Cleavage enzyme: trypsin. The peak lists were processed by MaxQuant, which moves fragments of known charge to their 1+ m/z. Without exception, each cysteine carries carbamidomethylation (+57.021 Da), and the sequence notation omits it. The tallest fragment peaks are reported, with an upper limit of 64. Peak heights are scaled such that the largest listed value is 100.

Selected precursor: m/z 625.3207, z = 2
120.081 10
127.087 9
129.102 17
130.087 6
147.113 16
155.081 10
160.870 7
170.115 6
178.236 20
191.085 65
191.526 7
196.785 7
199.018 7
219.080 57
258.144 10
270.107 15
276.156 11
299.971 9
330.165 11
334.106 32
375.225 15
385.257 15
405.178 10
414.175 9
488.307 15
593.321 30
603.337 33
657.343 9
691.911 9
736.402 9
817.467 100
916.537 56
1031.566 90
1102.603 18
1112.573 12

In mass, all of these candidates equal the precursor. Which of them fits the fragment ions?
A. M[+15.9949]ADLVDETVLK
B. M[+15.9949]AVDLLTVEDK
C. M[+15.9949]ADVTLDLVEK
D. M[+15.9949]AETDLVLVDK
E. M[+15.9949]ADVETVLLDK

C, M[+15.9949]ADVTLDLVEK.

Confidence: 0.99
Assignments: 147.113 = y1, 276.156 = y2, 375.225 = y3, 488.307 = y4, 603.337 = y5, 817.467 = y7, 916.537 = y8, 1031.566 = y9, 1102.603 = y10, 219.080 = b2, 334.106 = b3, 129.102 = y1-H2O, 130.087 = y1-NH3, 258.144 = y2-H2O, 155.081 = b2-CH4SO, 270.107 = b3-CH4SO, 191.085 = a2, 593.321 = p-CH4SO++, 330.165 = internal TLD